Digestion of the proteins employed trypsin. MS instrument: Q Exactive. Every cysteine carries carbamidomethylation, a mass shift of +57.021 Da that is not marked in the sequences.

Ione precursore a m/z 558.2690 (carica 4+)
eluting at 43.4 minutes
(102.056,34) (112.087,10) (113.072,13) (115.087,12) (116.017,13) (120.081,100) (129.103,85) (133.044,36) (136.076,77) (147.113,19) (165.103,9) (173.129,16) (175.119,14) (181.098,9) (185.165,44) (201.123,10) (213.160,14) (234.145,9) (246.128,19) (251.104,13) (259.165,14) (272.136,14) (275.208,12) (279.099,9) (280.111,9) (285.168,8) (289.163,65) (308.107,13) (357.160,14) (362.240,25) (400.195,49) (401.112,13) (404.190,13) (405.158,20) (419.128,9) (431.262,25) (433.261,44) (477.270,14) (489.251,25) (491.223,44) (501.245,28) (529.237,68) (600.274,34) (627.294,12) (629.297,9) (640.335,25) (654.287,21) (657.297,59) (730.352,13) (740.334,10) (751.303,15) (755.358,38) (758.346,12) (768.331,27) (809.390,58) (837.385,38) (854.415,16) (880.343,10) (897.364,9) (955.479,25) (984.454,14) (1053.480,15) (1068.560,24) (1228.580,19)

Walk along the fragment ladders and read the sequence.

Given a precursor m/z of 558.2690 and a charge of 4+, the neutral mass equals 2229.047 Da.

y series, C-terminal end first, starting from the mass of water plus a proton (19.018):
y1 147.113: +128.095 = K
y2 275.208: +128.095 = K
y3 362.240: +87.032 = S
y4 477.270: +115.030 = D
y5 640.335: +163.065 = Y
y6 755.358: +115.023 = D
y8 955.479: +200.121 = a gap consistent with L/I + S, or T + V
y9 1068.560: +113.081 = L/I
y10 1228.580: +160.020 = C(+57.02)
Step from the last y ion to MH+: 1001.47 = a gap (residues unknown)

The b series is read from the N-terminus and starts from a proton (1.007):
b2 285.168: +284.161 = a gap consistent with Q + R
b3 400.195: +115.027 = D
b4 529.237: +129.042 = E
b5 600.274: +71.037 = A
b6 657.297: +57.023 = G
b7 758.346: +101.049 = T

From b 758.346, y 1228.580 and the neutral mass: 244.14 = a gap consistent with F + P, or L/I + M

Result: <gap 284.161>DEAGT<gap 244.14>CL<gap 200.121>DYDSKK, incomplete where a mass is shown. Mass does not tell L from I, so L stands for either.

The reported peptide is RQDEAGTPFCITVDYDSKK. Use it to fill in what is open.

284.161 Da is RQ, whose residues add up to 284.160.
244.14 Da is PF, whose residues add up to 244.121.
200.121 Da is TV, whose residues add up to 200.116.
Total: 2229.037 Da calculated, 2229.047 Da from the precursor.

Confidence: high, 99%
Annotated peaks: imm. F at 120.081; y1-H2O at 129.103; imm. Y at 136.076; b4 at 529.237; b6 at 657.297; b3 at 400.195; y6 at 755.358; b8-H2O at 837.385; imm. C(cam) at 133.044; imm. E at 102.056; b5 at 600.274; a4 at 501.245; y8 at 955.479; y5 at 640.335; y3 at 362.240; y9 at 1068.560; int PFC at 405.158; y1 at 147.113; y10 at 1228.580; int TV-CO at 173.129; b9-H2O at 984.454; y4 at 477.270; int DY-CO at 251.104; int FC at 308.107; a7 at 730.352; b7 at 758.346; y2 at 275.208; imm. R-NH3 at 112.087; int TV at 201.123; b7-H2O at 740.334; int FC-CO at 280.111; int DY at 279.099; a6 at 629.297; b2 at 285.168
Likely co-fragmented peptide: LVEECFENYSDNR/3 at m/z 558.91, with y1 at 175.119; b2 at 213.160; y2 at 289.163; y3 at 404.190; y4 at 491.223; y5 at 654.287; y6 at 768.331